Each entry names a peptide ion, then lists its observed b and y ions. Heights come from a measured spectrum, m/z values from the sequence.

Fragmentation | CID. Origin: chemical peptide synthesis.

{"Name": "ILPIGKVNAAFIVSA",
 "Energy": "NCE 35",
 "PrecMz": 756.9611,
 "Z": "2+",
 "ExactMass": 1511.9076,
 "mass": [227.175, 276.155, 324.228, 361.252, 389.239, 418.274, 437.312, 489.311, 494.334, 510.298, 536.308, 562.845, 595.351, 607.345, 619.387, 622.429, 668.921, 678.382, 700.419, 712.437, 721.497, 792.425, 835.540, 891.493, 906.577, 977.614, 1019.588, 1076.610, 1124.683, 1189.694, 1237.767, 1286.747, 1336.835],
 "intensity": [8, 50, 6, 4, 41, 2, 6, 6, 9, 42, 43, 246, 51, 26, 834, 37, 1000, 106, 71, 997, 116, 49, 17, 18, 40, 106, 7, 5, 173, 3, 224, 1, 25],
 "ann": ["b2", "y3", "b3", "b7++", "y4", "b8++", "b4", "b10++", "b5", "y10++", "y5", "b11++", "y12++", "y6", "b12++", "b6", "b13++", "y7", "y14++", "b14++", "b7", "y8", "b8", "y9", "b9", "b10", "y10", "y11", "b11", "y12", "b12", "y13", "b13"]}

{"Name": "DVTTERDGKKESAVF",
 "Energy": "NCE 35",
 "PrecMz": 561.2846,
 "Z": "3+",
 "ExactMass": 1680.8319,
 "mass": [166.086, 215.103, 265.155, 316.150, 340.684, 404.732, 409.188, 417.198, 423.224, 433.243, 437.699, 546.241, 565.794, 630.315, 673.831, 680.361, 683.852, 702.342, 709.350, 734.376, 783.910, 808.456, 817.369, 865.478, 874.390, 980.505, 1002.485, 1130.580, 1136.606, 1259.623, 1265.648, 1346.655],
 "intensity": [117, 116, 46, 31, 3, 4, 4, 5, 21, 263, 6, 39, 6, 34, 37, 49, 125, 103, 337, 1000, 8, 4, 348, 9, 10, 4, 27, 3, 1, 2, 1, 1],
 "ann": ["y1", "b2", "y2", "b3", "y6++", "y7++", "b7++", "b4", "y4", "y8++", "b8++", "b5", "b10++", "b11++", "b12++", "y6", "y12++", "b6", "b13++", "y13++", "y14++", "y7", "b7", "y8", "b8", "y9", "b9", "b10", "y10", "b11", "y11", "b12"]}

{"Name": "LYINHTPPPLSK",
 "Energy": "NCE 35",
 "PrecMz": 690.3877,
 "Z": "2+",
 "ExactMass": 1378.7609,
 "mass": [234.145, 277.155, 347.229, 370.221, 390.239, 420.224, 438.751, 444.282, 495.772, 504.282, 517.277, 541.334, 552.314, 617.335, 633.846, 638.387, 641.341, 739.435, 742.388, 839.441, 876.494, 936.494, 990.537, 1033.547, 1103.621, 1146.631, 1233.663, 1266.684],
 "intensity": [59, 133, 26, 22, 47, 11, 56, 126, 130, 80, 69, 245, 253, 140, 224, 1000, 250, 362, 652, 48, 202, 45, 185, 12, 106, 132, 74, 8],
 "ann": ["y2", "b2", "y3", "y7++", "b3", "b7++", "y8++", "y4", "y9++", "b4", "b9++", "y5", "y10++", "b11++", "y11++", "y6", "b5", "y7", "b6", "b7", "y8", "b8", "y9", "b9", "y10", "b10", "b11", "y11"]}

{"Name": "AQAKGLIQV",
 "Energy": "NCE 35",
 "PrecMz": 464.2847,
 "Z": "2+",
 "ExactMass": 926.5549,
 "mass": [200.103, 200.121, 246.145, 271.140, 285.174, 329.218, 341.716, 359.229, 399.235, 405.745, 428.766, 472.313, 529.334, 569.341, 657.429, 682.425, 728.466, 810.483, 856.525],
 "intensity": [109, 109, 114, 40, 2, 1, 46, 53, 47, 1000, 14, 1, 16, 75, 32, 324, 191, 81, 1],
 "ann": ["b2", "b4++", "y2", "b3", "b6++", "y6++", "b7++", "y3", "b4", "b8++", "y8++", "y4", "y5", "b6", "y6", "b7", "y7", "b8", "y8"]}